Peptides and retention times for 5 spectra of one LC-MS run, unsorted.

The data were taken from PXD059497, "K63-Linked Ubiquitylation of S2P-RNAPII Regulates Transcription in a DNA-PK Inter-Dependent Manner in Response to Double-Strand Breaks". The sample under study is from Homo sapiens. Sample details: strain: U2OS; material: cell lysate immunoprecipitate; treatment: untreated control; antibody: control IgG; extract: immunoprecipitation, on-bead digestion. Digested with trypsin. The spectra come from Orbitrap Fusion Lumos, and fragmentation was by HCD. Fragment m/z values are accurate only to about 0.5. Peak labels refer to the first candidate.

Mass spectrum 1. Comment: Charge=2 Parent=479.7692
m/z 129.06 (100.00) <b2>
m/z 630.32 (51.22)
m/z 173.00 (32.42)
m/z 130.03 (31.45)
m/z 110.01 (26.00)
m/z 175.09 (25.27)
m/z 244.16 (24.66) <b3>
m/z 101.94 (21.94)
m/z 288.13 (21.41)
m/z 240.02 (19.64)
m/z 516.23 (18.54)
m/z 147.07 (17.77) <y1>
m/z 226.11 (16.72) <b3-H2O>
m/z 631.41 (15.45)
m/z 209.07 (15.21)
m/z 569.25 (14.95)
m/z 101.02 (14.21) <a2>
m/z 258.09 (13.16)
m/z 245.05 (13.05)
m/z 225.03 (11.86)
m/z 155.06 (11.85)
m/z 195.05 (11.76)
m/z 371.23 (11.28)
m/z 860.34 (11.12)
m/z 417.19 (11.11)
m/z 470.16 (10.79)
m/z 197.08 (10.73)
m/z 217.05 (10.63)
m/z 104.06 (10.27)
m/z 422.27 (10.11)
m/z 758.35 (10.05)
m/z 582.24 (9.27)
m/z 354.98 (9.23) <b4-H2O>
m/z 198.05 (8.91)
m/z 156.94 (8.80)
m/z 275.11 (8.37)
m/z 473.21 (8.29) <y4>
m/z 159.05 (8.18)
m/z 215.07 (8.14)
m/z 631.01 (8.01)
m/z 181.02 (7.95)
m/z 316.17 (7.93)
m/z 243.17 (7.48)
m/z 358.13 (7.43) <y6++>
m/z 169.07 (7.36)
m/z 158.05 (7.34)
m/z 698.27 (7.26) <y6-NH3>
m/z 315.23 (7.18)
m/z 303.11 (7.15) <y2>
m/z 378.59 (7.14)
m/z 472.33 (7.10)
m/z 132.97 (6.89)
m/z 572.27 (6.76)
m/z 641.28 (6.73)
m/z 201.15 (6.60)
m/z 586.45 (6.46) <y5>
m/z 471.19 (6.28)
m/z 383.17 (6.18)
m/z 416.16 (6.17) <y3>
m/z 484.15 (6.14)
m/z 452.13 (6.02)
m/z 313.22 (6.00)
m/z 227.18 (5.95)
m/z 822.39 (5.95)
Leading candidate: GADELGLRK, confident
tR = 4.4 min

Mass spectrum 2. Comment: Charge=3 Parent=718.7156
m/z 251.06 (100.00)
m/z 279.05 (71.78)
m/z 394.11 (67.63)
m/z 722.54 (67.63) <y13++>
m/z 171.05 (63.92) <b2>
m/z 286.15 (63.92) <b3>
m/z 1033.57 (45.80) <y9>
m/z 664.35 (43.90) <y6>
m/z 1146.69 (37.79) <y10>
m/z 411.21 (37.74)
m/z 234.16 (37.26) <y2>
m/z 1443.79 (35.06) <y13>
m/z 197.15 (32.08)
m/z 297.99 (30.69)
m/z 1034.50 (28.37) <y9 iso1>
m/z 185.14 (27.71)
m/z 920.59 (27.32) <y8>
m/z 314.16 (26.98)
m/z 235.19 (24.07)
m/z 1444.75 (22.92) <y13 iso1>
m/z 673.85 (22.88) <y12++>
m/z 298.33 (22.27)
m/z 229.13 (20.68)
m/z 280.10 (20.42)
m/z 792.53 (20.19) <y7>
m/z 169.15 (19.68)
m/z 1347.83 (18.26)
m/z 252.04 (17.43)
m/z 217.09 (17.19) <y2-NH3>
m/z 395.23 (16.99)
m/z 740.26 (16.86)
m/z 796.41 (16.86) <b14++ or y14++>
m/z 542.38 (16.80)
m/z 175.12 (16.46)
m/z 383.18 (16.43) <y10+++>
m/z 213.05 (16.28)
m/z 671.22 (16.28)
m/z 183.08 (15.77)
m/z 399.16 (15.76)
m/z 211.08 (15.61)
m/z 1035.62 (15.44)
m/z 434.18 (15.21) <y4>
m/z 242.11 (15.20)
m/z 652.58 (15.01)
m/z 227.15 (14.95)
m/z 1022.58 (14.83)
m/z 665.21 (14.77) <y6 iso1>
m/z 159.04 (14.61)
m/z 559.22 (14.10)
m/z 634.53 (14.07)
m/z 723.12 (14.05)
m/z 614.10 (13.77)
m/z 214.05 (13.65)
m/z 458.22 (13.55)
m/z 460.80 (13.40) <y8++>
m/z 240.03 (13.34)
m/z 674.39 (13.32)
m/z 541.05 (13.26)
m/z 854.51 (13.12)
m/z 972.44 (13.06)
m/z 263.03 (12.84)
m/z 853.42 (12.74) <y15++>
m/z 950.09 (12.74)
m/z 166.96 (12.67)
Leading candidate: GIDYDFPSLILQKTESISK, confident
tR = 74.3 min

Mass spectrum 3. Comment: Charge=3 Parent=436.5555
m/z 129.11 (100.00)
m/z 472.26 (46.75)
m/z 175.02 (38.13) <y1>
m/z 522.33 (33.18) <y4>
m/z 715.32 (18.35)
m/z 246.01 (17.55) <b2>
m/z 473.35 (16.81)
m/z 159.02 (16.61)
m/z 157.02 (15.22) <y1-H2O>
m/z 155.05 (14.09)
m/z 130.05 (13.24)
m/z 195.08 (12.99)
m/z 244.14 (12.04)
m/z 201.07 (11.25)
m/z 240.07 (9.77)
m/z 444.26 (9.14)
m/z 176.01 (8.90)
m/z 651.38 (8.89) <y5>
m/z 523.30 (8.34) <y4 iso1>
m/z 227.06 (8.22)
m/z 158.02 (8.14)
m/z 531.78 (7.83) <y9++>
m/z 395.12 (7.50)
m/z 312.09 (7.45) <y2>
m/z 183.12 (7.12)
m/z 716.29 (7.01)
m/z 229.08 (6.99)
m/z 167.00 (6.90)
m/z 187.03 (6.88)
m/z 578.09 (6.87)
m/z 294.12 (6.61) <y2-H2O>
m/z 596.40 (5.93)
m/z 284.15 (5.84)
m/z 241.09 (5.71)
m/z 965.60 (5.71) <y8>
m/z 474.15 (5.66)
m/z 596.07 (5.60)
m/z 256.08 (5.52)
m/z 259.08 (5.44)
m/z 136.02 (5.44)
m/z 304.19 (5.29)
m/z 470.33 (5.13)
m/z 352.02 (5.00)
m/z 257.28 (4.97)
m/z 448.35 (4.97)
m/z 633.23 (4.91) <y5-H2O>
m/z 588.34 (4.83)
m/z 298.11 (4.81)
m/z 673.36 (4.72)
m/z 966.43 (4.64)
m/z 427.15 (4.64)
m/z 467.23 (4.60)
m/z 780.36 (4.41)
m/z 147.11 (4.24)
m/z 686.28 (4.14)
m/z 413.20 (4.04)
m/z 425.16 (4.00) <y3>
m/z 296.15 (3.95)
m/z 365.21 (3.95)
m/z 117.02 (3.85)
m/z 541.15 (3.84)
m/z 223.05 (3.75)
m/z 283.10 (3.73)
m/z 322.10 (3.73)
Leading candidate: MNPGEKEPIHR, confident
tR = 5.1 min

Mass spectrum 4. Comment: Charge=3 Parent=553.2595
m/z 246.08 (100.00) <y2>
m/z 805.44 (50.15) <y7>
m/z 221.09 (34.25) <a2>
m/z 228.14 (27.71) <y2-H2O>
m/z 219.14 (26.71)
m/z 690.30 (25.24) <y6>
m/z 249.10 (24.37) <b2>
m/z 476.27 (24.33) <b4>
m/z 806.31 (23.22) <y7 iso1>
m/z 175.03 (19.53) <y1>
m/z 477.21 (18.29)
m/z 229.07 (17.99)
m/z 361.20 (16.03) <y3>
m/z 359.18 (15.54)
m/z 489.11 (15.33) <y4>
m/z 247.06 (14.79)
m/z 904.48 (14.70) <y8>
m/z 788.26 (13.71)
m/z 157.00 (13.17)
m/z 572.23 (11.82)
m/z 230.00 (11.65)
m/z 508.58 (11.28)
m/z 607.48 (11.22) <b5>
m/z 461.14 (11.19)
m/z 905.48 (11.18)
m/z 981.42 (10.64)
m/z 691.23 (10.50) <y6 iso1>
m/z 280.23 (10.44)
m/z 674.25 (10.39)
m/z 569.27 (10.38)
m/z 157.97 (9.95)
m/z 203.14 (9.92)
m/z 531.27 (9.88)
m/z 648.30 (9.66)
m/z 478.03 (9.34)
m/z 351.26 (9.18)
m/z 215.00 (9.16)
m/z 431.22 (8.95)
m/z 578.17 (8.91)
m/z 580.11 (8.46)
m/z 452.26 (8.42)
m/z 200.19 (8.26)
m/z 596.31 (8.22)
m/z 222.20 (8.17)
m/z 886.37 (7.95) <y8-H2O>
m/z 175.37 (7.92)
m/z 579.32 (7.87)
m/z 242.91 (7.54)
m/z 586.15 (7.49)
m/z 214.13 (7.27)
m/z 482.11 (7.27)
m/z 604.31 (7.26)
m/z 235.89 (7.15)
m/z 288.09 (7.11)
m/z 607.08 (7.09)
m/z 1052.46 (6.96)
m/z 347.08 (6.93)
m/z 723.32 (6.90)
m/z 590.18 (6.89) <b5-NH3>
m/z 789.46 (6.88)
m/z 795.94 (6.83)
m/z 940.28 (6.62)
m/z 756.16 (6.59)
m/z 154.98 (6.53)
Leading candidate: TFLNMFVDSNQDAR, confident
tR = 66.8 min

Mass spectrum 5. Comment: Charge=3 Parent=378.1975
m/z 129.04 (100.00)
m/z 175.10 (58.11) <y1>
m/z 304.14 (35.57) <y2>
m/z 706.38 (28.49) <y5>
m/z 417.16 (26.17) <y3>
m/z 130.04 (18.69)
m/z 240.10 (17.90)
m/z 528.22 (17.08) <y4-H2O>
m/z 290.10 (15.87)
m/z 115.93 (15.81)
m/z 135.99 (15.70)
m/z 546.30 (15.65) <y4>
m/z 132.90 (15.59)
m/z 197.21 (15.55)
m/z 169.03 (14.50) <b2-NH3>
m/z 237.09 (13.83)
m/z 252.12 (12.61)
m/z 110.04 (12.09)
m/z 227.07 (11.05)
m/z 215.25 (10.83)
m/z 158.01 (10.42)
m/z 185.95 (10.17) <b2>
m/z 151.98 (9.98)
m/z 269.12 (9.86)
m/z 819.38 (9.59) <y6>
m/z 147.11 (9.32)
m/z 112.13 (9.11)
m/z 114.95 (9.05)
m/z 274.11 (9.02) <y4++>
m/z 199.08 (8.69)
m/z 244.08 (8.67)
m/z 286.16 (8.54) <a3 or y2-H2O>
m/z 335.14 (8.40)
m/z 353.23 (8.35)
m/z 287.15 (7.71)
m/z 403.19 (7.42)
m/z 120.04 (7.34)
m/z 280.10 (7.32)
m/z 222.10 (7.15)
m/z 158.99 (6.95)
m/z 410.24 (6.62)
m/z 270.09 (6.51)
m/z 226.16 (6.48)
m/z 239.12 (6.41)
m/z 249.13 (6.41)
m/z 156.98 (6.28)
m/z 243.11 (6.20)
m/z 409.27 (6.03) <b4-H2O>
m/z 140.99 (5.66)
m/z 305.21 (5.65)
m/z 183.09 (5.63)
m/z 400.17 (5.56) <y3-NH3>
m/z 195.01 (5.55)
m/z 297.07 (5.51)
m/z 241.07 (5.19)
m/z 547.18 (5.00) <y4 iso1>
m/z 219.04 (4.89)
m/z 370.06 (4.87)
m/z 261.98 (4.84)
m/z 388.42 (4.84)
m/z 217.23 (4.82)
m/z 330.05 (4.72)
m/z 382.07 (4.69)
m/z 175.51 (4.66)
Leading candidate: GQKLC[+57.0215]EIER, confident
tR = 6.3 min